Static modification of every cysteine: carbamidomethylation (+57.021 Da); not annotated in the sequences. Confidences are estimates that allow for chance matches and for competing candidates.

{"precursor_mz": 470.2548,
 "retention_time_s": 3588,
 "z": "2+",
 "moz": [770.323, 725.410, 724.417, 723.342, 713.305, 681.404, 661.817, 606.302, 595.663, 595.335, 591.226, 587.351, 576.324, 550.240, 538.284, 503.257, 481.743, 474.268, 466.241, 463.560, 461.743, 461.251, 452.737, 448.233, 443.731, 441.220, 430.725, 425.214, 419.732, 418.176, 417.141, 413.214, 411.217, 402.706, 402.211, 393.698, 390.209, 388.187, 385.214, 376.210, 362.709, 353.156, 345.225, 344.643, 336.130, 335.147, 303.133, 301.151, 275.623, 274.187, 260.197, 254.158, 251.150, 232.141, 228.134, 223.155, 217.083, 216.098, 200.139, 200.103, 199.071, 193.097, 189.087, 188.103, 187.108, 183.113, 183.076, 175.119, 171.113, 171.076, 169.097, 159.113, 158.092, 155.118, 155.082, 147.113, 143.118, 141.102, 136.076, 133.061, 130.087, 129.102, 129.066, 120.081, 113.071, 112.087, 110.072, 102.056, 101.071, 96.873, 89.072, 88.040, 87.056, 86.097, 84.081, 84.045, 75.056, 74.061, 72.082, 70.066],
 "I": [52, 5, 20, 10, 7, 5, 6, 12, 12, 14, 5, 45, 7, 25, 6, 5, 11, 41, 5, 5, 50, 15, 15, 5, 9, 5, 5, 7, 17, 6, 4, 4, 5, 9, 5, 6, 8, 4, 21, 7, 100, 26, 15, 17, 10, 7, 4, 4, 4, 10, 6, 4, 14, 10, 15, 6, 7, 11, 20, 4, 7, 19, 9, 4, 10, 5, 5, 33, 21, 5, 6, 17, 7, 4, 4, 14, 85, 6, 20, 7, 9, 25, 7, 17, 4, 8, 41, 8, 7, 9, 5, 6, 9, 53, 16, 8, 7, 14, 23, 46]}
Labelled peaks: 175.12 y1 +R, 232.14 y2 +G, 345.23 y3 +I, 474.27 y4 +E, 587.35 y5 +L, 724.42 y6 +H, 362.71 y6^2, 419.73 y7^2 +N, 216.10 b2 +TN, 353.16 b3 +H, 466.24 b4 +L, 158.09 y1-NH3, 411.22 y7-NH3^2, 199.07 b2-NH3, 335.15 b3-H2O, 336.13 b3-NH3, 448.23 b4-H2O, 74.06 a1, 188.10 a2, 461.25 parent-H2O^2, 461.74 parent-NH3^2, 84.05 imm E-H2O, 86.10 imm L/I, 87.06 imm N, 102.06 imm E, 110.07 imm H, 112.09 imm R-NH3
Sequence: TNHLEIGR
Assignment confidence: confident, 99%
Theoretical neutral mass: 938.4934 Da; Precursor error: +1.8 ppm; Intensity explained: 41%; Backbone bonds with an ion: 7 of 7; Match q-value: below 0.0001; Order not fixed by the main ion series: none
Likely co-fragmented peptide: GIGYCSQR (2+), giving 171.11 b2, 228.13 b3, 390.21 y3, 550.24 y4, 713.31 y5, 770.32 y6

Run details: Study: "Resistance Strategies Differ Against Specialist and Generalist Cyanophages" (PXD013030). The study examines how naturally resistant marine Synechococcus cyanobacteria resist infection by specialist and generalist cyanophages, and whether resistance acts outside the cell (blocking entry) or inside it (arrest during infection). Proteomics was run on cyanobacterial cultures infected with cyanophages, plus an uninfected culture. The sample: organism: Synechococcus; treatment: cyanophage infection. Proteolysis was carried out with trypsin. The instrument was Q Exactive, and the fragmentation method was HCD.